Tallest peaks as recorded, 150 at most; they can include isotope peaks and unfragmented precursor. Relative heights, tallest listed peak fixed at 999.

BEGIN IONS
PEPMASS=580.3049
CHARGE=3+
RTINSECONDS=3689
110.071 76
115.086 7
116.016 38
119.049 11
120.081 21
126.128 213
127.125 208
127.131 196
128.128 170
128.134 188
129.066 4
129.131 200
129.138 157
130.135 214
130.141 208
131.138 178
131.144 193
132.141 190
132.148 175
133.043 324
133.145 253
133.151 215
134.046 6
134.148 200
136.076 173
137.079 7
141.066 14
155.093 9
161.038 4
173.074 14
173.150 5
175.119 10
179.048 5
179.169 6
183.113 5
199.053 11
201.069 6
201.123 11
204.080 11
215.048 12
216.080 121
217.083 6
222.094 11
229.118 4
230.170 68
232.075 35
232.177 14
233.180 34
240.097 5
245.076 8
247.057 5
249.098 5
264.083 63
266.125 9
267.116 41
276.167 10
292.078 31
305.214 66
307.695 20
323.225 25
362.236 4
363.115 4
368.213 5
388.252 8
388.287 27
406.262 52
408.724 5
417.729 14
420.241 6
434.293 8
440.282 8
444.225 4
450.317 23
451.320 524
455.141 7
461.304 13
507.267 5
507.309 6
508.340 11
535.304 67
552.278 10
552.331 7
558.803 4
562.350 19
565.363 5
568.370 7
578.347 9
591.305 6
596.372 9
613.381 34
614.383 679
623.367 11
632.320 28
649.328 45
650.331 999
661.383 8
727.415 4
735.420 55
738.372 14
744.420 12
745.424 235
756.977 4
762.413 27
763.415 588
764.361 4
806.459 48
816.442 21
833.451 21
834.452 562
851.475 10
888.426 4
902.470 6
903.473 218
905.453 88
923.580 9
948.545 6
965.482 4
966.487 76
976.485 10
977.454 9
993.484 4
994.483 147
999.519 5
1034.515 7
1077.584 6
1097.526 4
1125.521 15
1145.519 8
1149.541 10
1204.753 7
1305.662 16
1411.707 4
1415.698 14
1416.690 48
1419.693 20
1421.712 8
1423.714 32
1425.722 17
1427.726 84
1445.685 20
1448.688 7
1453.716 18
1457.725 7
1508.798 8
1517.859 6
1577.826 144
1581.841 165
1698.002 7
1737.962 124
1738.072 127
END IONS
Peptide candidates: {"[TMTpro]-TEDLAC[Carbamidomethyl]MYK[TMTpro]": 0.99}
Calculated mass: 1737.8927 Da
From protein: Cullin-3 (Cul3, B5DF89)
Protein positions: 293-301
Order not fixed by the main ion series: none
Assignments: 650.331 b3 | 614.383 y2 | 763.415 b4 | 834.452 b5 | 451.320 y1 | 133.043 immonium C(cam) | 133.145 reporter ion | 745.424 y3 | 133.151 reporter ion | 130.135 reporter ion | 126.128 reporter ion | 130.141 reporter ion | 127.125 reporter ion | 129.131 reporter ion | 134.148 reporter ion | 127.131 reporter ion | 131.144 reporter ion | 132.141 reporter ion | 128.134 reporter ion | 131.138 reporter ion | 132.148 reporter ion | 136.076 immonium Y | 128.128 reporter ion | 129.138 reporter ion | 994.483 b6 | 905.453 y4 | 966.487 a6 | 535.304 b2 | 305.214 cleaved tag | 264.083 int. C[Carbamidomethyl]M-CO | 735.420 a4 | 406.262 b1 | 806.459 a5 | 232.075 int. AC[Carbamidomethyl] | 292.078 int. C[Carbamidomethyl]M | 632.320 b3-H2O | 816.442 b5-H2O | 307.695 y2++ | 1125.521 b7 | 204.080 int. AC[Carbamidomethyl]-CO | 201.123 int. DL-CO | 976.485 y5 | 596.372 y2-H2O | 245.076 int. ED | 434.293 y1-NH3 | 137.079 immonium Y 13C | 455.141 int. C[Carbamidomethyl]MY | 134.046 immonium C(cam) 13C | 507.309 a2 | 217.083 int. ED-CO | 363.115 int. AC[Carbamidomethyl]M | 727.415 y3-H2O | 229.118 int. DL | 888.426 y4-NH3 | 1097.526 a7

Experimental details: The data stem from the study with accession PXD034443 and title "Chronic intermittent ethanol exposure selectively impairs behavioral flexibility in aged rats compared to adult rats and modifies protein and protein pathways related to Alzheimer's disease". The sample analysed here came from Rattus norvegicus. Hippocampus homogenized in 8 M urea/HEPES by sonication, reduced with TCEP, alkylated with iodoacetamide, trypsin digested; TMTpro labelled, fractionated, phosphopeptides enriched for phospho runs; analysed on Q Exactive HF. Recorded for this sample: material: hippocampus; time: young adult (8 weeks old at start); tmt mix: ethanol gavage and water gavage rats; fraction: 24. Digest: trypsin. Instrument of acquisition: Q Exactive HF.